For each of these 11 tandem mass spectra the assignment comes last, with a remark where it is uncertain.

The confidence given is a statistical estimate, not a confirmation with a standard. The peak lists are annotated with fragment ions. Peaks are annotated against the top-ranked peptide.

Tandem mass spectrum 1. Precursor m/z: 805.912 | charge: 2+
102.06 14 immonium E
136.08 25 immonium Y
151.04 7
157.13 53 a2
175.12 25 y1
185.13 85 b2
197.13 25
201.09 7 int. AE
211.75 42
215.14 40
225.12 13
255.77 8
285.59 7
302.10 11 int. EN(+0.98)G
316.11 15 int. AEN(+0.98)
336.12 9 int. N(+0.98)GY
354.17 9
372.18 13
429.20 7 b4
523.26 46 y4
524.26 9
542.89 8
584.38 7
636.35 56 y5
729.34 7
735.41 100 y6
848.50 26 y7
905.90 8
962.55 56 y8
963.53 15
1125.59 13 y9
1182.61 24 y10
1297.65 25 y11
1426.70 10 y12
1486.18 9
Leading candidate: LAEN(+0.98)GYNIVINYAR (prob. 99%)

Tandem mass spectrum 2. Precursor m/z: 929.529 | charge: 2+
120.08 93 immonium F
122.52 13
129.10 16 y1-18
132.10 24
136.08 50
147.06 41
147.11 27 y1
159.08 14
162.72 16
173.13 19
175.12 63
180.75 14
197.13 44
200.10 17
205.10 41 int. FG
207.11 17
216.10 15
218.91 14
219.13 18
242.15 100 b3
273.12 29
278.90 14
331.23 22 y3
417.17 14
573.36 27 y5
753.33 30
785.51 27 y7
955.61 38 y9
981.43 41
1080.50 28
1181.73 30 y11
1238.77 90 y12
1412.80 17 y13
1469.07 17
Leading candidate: AAVFGC[+71.0371]GP[+15.9949]IGLLVIEALK (prob. 40%) / none of these (prob. 60%)

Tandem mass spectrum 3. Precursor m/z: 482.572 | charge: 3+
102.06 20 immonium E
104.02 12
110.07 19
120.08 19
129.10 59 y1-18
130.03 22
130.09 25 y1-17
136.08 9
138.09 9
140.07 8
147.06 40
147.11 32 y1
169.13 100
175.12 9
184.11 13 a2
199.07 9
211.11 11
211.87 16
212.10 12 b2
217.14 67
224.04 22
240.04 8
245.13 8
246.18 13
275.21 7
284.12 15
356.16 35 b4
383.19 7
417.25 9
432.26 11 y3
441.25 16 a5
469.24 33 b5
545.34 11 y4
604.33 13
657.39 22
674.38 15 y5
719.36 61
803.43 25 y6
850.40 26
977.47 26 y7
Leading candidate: QT[-18.0106]SGIC[+71.0371]EELREK (prob. 30%) / QTS[-18.0106]GIC[+71.0371]EELREK (prob. 5%) / none of these (prob. 65%)
The peaks do not settle the modification site.

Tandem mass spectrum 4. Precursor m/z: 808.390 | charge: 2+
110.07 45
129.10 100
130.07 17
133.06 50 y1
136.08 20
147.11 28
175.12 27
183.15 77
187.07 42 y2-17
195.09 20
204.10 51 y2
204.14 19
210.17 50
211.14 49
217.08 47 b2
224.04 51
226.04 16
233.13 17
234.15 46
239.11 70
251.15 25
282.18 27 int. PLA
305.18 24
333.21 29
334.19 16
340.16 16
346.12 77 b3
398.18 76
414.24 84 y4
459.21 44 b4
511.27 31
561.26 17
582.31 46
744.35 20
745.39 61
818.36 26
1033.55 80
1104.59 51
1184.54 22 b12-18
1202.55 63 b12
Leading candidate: TDEIKPSGTGESPLAN (prob. 80%) / none of these (prob. 20%)

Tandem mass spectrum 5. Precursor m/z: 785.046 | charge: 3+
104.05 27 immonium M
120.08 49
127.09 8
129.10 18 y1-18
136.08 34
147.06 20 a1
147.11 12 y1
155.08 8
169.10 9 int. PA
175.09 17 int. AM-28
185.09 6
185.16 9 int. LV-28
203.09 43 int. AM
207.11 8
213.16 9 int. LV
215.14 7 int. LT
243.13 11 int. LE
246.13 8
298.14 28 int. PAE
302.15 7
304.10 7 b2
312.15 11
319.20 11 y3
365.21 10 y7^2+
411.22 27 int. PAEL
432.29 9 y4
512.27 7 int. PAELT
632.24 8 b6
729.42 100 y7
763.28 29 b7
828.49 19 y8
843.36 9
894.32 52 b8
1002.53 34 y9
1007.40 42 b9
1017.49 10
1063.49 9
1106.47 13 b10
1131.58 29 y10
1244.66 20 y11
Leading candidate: C[+71.0371]EEAGAMMLVLEC[+71.0371]VPAELTAK picked at isotope +3 (prob. 90%)

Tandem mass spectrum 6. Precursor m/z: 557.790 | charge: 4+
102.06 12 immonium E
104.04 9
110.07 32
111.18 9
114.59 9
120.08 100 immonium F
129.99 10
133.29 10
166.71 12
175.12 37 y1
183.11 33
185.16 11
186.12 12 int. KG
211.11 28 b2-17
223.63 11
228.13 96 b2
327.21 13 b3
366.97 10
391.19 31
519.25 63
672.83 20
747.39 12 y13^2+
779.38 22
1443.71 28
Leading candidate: NLVQFMNNKGELNVVYTSR picked at isotope +2 (prob. 60%) / none of these (prob. 40%)

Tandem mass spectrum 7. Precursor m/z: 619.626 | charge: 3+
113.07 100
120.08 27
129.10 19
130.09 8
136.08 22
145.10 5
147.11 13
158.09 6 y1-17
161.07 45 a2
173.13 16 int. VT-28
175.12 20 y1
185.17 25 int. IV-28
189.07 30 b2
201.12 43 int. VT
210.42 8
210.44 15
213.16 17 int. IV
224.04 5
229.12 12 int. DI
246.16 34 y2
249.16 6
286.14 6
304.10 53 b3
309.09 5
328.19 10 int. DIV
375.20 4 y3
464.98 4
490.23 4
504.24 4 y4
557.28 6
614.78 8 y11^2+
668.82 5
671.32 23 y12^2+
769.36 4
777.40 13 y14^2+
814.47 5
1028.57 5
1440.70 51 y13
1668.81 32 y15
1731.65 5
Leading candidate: GMDIVIVTTANTDEEAR with a sodium ion in place of a proton (+21.982 Da) (unlocalised) (prob. 90%)

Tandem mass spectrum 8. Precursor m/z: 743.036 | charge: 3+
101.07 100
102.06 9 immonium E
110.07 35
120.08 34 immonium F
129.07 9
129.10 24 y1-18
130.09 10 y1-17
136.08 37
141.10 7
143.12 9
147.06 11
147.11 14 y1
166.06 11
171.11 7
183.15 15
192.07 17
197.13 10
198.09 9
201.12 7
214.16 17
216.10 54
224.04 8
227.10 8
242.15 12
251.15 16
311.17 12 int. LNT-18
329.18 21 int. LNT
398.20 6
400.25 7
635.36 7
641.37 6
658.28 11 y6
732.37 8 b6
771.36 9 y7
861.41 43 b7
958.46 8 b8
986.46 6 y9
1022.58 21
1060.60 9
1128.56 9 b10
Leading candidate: AIRDEFEPIGLNTLN(-17.03)NNGEK (prob. 10%) / AIRDEFEPIGLNTLNN(-17.03)NGEK (prob. 10%) / AIRDEFEPIGLNTLNNN(-17.03)GEK (prob. 10%) / none of these (prob. 70%)
The peaks do not settle the modification site.

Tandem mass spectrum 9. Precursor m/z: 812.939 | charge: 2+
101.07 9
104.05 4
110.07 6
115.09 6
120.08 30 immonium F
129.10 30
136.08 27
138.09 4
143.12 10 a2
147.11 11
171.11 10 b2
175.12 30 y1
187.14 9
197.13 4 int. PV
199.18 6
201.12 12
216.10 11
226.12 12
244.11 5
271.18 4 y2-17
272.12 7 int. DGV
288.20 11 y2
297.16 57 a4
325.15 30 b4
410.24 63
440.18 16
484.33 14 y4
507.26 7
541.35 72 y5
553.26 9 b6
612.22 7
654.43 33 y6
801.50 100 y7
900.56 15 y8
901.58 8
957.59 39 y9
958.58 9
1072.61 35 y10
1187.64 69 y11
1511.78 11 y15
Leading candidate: IGN(-17.03)GLDDGVFLGPVIR (prob. 75%) / none of these (prob. 25%)

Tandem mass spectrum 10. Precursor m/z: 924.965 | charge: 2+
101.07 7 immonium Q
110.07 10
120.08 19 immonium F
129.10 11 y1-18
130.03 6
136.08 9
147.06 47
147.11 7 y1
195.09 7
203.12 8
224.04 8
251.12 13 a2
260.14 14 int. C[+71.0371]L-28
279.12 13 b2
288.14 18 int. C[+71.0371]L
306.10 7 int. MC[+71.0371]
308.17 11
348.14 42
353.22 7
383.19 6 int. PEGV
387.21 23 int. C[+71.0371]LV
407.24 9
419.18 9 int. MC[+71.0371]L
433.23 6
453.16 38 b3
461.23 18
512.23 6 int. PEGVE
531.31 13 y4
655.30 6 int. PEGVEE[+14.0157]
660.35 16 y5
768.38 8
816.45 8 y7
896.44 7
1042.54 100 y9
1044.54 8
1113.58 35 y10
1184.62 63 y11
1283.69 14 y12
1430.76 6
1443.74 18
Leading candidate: FMC[+71.0371]LVAAPEGVEE[+14.0157]LQK (prob. 35%) / none of these (prob. 65%)

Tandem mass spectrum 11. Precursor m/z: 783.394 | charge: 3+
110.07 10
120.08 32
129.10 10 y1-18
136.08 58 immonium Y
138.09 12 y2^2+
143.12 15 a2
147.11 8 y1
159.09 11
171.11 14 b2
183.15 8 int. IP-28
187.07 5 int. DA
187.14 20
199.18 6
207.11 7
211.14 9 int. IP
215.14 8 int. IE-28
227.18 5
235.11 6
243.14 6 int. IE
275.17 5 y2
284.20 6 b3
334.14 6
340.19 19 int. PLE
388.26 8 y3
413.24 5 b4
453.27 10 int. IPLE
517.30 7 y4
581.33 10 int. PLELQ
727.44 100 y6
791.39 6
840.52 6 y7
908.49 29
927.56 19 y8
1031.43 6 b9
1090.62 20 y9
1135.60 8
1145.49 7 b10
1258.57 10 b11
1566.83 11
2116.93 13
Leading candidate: AVIEC[+71.0371]E[+14.0157]DADNLYSIPLELQK (prob. 20%) / AVIEC[+71.0371]ED[+14.0157]ADNLYSIPLELQK (prob. 10%) / AVIEC[+71.0371]EDAD[+14.0157]NLYSIPLELQK (prob. 10%) / none of these (prob. 60%)
The peaks do not settle the modification site.

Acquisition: Taxonomy: Bacillus subtilis subsp. subtilis str. 168. The study maps protein–protein interactions in Bacillus subtilis by combining in-cell crosslinking MS, co-fractionation MS and AlphaFold-Multimer structure prediction. In this co-fractionation dataset, lysates of cells crosslinked in vivo with DSSO and of untreated cells (three replicates each) were separated by size exclusion chromatography and fractions analysed by label-free LC-MS/MS to compare co-elution profiles. The proteins underwent trypsin digestion. MS used: Q Exactive.